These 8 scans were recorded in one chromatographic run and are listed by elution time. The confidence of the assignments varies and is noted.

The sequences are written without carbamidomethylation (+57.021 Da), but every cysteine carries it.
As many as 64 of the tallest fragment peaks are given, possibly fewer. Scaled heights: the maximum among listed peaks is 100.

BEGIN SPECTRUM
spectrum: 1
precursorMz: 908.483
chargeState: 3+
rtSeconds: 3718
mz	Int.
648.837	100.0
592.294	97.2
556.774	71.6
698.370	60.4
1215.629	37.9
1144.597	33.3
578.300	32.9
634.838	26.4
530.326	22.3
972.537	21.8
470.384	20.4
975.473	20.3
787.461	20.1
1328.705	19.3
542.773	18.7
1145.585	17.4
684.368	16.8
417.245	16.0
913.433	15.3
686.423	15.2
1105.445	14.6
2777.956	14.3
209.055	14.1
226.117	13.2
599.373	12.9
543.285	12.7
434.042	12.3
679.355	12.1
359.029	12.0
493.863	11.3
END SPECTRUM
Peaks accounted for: y4 (417.245), y5 (530.326), y7 (686.423), y8 (787.461), y10 (972.537), y12 (1144.597), y13 (1215.629), y14 (1328.705), b10 (975.473), b11 2+ (556.774), b12 2+ (592.294), b13 2+ (648.837), b14 2+ (698.370), b24-NH3 2+ (1145.585)
Peptide candidates:
#1 KALAQFSGGDHALVIAGDGQTGVLQAAK | 90%
Modifications: none | Calculated mass: 2722.4402 Da | Intensity explained: 68% | Protein match: Large ribosomal subunit protein uL4 (rplD, A0A0K2G9L7) | Protein positions: 141-168

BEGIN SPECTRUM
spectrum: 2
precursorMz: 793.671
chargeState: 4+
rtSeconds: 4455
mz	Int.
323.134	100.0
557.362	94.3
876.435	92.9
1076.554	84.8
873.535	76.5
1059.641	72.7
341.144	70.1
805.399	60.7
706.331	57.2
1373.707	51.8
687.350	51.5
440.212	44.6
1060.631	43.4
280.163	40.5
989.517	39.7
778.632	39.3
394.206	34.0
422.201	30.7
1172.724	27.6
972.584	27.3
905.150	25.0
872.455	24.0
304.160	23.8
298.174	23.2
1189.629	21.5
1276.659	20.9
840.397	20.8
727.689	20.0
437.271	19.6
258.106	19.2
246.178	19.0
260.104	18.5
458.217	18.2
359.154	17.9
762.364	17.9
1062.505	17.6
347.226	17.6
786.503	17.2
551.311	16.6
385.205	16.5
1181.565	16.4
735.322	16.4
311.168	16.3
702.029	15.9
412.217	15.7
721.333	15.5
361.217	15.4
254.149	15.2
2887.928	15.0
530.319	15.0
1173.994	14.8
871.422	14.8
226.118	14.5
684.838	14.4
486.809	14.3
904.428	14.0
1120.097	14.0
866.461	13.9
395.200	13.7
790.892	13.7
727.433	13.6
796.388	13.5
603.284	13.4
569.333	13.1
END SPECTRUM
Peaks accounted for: y2 (246.178), y3 (347.226), y5 (557.362), y7 (786.503), y8 (873.535), y8 2+ (437.271), y9 2+ (486.809), y10 (1059.641), y10 2+ (530.319), y11 (1172.724), y22 2+ (1120.097), b3 (258.106), b4 (359.154), b5 (458.217), b4-H2O (341.144), b5-H2O (440.212), b18-H2O 2+ (904.428)
Peptide candidates:
#1 EGATVVCTLTGHGLKDADTAISVSTKPLTVK picked at isotope +2 | 90%
Modifications: only the fixed ones | Calculated mass: 3168.6700 Da | Intensity explained: 30% | Protein match: Threonine synthase (thrC, A0A0K2GIS5) | Protein positions: 310-340

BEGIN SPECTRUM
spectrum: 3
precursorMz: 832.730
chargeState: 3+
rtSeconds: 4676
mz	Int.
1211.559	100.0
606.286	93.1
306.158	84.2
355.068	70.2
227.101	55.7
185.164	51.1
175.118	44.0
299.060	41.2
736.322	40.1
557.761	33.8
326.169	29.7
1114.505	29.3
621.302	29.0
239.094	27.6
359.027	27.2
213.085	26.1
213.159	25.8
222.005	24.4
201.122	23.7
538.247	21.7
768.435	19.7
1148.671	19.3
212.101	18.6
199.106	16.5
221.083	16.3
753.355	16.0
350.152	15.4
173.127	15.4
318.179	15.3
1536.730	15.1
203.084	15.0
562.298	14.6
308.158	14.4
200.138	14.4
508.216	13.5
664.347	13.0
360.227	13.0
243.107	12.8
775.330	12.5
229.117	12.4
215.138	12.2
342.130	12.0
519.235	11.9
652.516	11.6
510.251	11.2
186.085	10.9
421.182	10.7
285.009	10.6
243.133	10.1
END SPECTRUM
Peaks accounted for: y1 (175.118), y6 (775.330), y9 (1114.505), y9 2+ (557.761), y10 (1211.559), y10 2+ (606.286), y13 (1536.730), b2 (213.159), b3 (360.227), b5 (562.298), a2 (185.164), internal PEV-H2O (308.158), internal VFA (318.179), internal PEV (326.169), internal DPE (342.130), internal FAM (350.152), internal PDPEV (538.247)
Peptide candidates:
#1 IVFAMANPDPEVPPEIAMTHCR picked at isotope +1 | 85%
#2 another sequence or form | 15%
Modifications: only the fixed ones | Calculated mass: 2494.1807 Da | Intensity explained: 42% | Protein match: Malate dehydrogenase (Oxaloacetate-decarboxylating) (maeA, A0A0K2GC35) | Protein positions: 358-379

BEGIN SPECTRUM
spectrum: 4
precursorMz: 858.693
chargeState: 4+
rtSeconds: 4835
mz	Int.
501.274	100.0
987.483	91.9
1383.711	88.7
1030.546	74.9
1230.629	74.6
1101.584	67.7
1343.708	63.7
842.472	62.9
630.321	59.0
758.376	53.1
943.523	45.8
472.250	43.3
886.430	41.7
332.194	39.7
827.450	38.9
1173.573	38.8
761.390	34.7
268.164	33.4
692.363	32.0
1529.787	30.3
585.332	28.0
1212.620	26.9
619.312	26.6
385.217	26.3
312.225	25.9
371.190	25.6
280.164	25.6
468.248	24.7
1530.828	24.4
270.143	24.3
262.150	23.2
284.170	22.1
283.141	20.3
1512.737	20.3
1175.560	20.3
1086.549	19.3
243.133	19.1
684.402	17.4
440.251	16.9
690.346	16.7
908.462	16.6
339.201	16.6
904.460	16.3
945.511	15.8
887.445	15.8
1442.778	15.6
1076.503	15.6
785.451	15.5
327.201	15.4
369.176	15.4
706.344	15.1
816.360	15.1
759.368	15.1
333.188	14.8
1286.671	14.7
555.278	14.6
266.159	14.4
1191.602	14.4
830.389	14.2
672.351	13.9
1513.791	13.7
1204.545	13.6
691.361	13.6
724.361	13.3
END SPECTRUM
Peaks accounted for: y2 (284.170), y3 (385.217), y4 (472.250), y5 (585.332), y6 (684.402), y7 (785.451), y8 (842.472), y9 (943.523), y10 (1030.546), y11 (1101.584), y12 (1230.629), y13 (1343.708), y13 2+ (672.351), y14 (1442.778), y15 (1529.787), b3 (312.225), b14 2+ (758.376), y2-H2O (266.159), y12-H2O (1212.620), internal VKPD (440.251)
Peptide candidates:
#1 VLVTSTVKPDMSEQGETVSVLEASTGTVLSTHK picked at isotope +1 | 98%
Modifications: none | Calculated mass: 3429.7549 Da | Intensity explained: 38% | Protein match: YncE family protein (NITMOv2_1877, A0A0K2GCH2) | Protein positions: 176-208

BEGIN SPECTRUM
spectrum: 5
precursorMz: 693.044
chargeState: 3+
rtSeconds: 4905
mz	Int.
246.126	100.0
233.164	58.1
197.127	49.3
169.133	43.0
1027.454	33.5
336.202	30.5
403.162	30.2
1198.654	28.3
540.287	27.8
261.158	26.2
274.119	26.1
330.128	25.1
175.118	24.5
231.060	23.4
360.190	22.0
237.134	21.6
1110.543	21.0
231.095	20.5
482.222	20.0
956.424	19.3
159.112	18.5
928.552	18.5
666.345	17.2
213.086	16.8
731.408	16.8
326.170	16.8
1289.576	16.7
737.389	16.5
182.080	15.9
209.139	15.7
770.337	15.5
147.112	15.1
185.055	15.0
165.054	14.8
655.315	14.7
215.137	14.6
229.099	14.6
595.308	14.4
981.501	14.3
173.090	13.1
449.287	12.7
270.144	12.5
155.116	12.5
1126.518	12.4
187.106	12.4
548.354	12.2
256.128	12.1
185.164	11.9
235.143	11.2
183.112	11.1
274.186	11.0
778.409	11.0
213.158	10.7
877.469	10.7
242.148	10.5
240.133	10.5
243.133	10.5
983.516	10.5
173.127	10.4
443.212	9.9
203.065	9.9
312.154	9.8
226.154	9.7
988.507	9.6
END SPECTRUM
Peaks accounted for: y1 (147.112), y7 (731.408), y10 (988.507), y12 (1198.654), b2 (231.060), b3 (330.128), b4 (443.212), b7 (778.409), b8 (877.469), a2 (203.065)
Peptide candidates:
#1 DDVIVVHVPLGAESGPMVLK picked at isotope +2 | 90%
Modifications: none | Calculated mass: 2074.1133 Da | Intensity explained: 13% | Protein match: IPT/TIG domain-containing protein (NITMOv2_2480, A0A0K2GD69) | Protein positions: 258-277

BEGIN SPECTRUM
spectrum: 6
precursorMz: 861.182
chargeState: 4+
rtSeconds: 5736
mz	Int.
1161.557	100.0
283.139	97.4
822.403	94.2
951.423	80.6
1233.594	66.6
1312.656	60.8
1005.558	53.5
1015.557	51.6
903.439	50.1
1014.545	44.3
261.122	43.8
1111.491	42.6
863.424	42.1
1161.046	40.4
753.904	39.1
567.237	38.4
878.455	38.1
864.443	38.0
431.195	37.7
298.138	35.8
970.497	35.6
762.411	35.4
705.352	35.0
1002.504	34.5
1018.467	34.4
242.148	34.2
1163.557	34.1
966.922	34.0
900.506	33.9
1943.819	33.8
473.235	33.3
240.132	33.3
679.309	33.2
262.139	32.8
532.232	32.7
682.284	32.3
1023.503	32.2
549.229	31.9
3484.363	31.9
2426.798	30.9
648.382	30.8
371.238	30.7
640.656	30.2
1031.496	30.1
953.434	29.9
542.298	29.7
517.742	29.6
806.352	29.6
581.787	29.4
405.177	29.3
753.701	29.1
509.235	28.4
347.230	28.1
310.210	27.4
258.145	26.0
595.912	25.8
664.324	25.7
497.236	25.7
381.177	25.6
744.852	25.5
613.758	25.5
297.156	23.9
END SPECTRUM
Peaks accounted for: y3 (347.230), y7 (762.411), y9 (970.497), y10 2+ (542.298), y12 2+ (664.324), y23 3+ (822.403), b6 (679.309), b8 (863.424)
Peptide candidates:
#1 FPDGYVLALPPGEQAMGEKIDELHAAGWTTVK picked at isotope +1 | 75%
#2 FPDGYVLALPPGEQ[Deamidated]AMGEKIDELHAAGWTTVK | 15%
Protein match: Uncharacterized protein (NITMOv2_1458, A0A0K2GAB3) | Protein positions: 207-238

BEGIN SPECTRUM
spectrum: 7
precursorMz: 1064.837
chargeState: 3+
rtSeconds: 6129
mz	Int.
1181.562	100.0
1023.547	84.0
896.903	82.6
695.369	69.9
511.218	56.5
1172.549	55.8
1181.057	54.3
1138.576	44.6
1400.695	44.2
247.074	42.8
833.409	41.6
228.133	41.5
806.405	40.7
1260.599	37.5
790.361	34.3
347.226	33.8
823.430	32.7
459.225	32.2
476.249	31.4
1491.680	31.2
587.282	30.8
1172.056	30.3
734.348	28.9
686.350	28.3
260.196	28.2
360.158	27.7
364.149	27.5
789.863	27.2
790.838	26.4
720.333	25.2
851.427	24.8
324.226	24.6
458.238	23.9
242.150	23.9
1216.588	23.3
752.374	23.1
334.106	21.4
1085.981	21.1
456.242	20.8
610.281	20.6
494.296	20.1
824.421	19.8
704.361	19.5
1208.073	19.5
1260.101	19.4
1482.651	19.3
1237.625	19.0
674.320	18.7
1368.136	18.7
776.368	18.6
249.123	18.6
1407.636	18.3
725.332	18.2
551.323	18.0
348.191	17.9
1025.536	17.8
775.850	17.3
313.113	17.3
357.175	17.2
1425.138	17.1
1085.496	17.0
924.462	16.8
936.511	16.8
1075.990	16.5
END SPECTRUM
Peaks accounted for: y2 (260.196), y3 (347.226), y4 (494.296), y5 (551.323), y7 (695.369), y7 2+ (348.191), y8 (823.430), y9 (936.511), y10 (1023.547), y11 (1138.576), y12 (1237.625), y13 (1400.695), y20 2+ (1075.990), y22 2+ (1181.057), y23 2+ (1216.588), y24 2+ (1260.101), y27 2+ (1425.138), b4 (459.225), b6 (674.320), y8-NH3 (806.405), y22-H2O 2+ (1172.056), y22-NH3 2+ (1172.549), y23-NH3 2+ (1208.073), internal PLL (324.226), internal MDS (334.106), internal IMD (360.158), y22 2+ iso1 (1181.562), y24 2+ iso1 (1260.599)
Peptide candidates:
#1 VIMDSQSAPLLQGAEVDYVDSLQGSGFSIK and a calcium ion in place of two protons (+37.947 Da), position not fixed by the fragments | 90%
Protein match: Iron-sulfur cluster insertion protein ErpA 2 (erpA, A0A0K2GHP6) | Protein positions: 61-90

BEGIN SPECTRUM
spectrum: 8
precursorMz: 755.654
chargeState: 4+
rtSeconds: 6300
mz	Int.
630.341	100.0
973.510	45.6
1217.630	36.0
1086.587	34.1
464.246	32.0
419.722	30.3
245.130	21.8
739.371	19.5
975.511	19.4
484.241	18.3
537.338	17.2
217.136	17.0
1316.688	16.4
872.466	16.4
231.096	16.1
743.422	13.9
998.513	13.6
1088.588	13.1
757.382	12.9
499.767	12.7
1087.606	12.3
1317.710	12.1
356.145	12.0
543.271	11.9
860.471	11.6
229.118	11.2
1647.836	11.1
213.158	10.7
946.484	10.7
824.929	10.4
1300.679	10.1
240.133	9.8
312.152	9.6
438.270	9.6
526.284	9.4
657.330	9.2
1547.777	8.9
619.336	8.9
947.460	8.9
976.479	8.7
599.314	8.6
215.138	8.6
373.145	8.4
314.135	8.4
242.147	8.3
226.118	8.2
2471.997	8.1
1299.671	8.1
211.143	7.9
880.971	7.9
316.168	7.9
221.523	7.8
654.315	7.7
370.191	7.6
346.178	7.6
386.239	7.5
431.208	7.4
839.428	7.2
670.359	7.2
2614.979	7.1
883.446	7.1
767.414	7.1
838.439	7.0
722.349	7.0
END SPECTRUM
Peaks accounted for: y5 (630.341), y6 (743.422), y7 (872.466), y8 (973.510), y9 (1086.587), y10 (1217.630), y11 (1316.688), y14 (1647.836), y15 2+ (880.971), b6 (599.314), b7 (670.359), b8 (757.382), b11 (998.513), y3-H2O (386.239), y11-NH3 (1299.671), b8-H2O (739.371), b9-H2O (838.439), b9-NH3 (839.428), internal IP (211.143), internal LT (215.138), internal MI-CO (217.136), internal EV (229.118), internal TE (231.096), internal LQ (242.147), internal MI (245.130), internal MIT (346.178), internal TTEV (431.208), y11-NH3 iso1 (1300.679)
Peptide candidates:
#1 TALQNAASVAALM[Oxidation]LTTEVMITEIPEEKK picked at isotope +1 | 90%
Modifications: oxidation on M13 | Calculated mass: 3017.5665 Da | Intensity explained: 54% | Protein match: Chaperonin GroEL (groEL, A0A0K2G9S5) | Protein positions: 501-528

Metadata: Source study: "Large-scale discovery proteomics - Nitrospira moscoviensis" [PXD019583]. The sample material stems from Nitrospira moscoviensis. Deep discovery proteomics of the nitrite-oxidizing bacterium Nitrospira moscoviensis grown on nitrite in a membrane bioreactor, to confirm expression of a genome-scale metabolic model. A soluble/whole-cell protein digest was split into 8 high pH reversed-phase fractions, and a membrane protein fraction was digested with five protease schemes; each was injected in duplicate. Recorded for this sample: run type: fraction series; strain: M-1; genome: NZ_CP011801.1; material: cells; medium: NOB mineral salts medium with nitrite; setting: membrane bioreactor, steady state; extract: soluble protein fraction, high pH reversed-phase fractionated; fraction: high pH fraction 6. Protease used: trypsin. Mass spectrometer used: Q Exactive.